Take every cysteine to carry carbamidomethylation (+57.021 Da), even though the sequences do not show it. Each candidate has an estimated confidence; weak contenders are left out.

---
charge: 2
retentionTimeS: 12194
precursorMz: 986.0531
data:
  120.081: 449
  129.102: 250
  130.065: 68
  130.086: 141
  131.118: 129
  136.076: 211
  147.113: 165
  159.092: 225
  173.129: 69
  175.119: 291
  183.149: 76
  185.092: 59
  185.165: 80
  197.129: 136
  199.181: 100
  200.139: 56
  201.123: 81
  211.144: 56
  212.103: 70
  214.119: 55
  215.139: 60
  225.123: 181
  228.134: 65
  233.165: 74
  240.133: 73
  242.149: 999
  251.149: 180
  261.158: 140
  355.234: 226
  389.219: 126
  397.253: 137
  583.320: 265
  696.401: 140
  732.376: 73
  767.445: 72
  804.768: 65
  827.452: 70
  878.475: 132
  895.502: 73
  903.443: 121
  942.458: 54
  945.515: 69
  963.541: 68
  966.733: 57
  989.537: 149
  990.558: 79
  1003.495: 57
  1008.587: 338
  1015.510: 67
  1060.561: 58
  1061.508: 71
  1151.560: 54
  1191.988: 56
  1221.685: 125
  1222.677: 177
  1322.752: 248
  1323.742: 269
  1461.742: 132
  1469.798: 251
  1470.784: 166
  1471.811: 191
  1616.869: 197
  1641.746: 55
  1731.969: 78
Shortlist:
1. LQIFFTNVIQALGEHLK (99%)
Mods: none; Molecular formula: C93H147N23O24; Theoretical neutral mass: 1970.0989 Da; Precursor error: -3.7 ppm; Cleavages seen: 12 of 16; Protein's organism: Homo sapiens
Identified fragments:
242.149,b2
120.081,Imm-F
1008.587,y9
583.320,y5
1469.798,y13
129.102,y1-H2O
1322.752,y12
355.234,b3
1616.869,y14
225.123,b2-NH3
251.149,internal HL
147.113,y1
130.086,y1-NH3
696.401,y6
261.158,internal IF
397.253,y3
878.475,y8-NH3
389.219,internal QIF
1221.685,y11
990.558,y9-H2O
233.165,internal IF-CO
895.502,y8
767.445,y7
945.515,b8-H2O
963.541,b8
214.119,internal NV

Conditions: The sample material stems from Homo sapiens. Sample conditions: run type: fraction series; strain: HEK293; material: cells; dose: 250 µg peptide; fraction: 06. The peptides result from digestion with trypsin. MS2 fragmentation method: HCD.